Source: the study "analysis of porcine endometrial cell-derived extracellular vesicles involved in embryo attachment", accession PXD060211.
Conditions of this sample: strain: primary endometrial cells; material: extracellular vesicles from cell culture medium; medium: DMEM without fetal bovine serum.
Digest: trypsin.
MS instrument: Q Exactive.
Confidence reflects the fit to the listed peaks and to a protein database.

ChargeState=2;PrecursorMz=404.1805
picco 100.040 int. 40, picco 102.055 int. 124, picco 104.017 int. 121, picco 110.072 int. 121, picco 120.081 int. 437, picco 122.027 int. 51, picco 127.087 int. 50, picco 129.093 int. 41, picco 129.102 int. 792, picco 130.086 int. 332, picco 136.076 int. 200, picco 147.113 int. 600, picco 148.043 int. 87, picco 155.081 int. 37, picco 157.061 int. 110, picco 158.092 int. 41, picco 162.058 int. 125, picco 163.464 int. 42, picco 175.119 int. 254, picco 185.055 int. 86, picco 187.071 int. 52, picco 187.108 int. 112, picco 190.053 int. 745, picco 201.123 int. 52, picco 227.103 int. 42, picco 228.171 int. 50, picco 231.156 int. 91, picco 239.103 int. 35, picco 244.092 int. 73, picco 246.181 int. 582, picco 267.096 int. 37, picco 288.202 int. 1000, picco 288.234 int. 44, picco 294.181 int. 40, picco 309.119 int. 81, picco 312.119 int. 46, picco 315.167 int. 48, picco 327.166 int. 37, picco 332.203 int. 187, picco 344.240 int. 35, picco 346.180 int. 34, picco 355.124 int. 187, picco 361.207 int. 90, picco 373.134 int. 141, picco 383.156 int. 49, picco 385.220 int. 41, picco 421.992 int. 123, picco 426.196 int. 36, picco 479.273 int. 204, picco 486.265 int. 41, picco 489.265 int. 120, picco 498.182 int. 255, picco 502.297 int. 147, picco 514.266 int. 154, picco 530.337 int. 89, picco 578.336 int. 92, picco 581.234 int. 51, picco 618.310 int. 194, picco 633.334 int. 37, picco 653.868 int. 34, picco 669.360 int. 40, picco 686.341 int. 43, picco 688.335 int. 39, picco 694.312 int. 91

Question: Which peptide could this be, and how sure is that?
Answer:
1) [Acetyl]-M[Oxidation]EGADVK	99%

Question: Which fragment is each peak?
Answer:
ion	m/z
y1 +K	147.113
y2 +V	246.181
y3 +D	361.207
y5 +GA	489.265
y6 +E	618.310
b1 +[Acetyl]-M[Oxidation]	190.053
y1-H2O	129.102
y1-NH3	130.086
y2-H2O	228.171
b3-CH4SO	312.119
b4-CH4SO	383.156
b5-CH4SO	498.182
a1	162.058
internal-GAD	244.092
internal-EGAD	373.134
immonium E	102.055

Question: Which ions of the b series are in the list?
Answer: b1.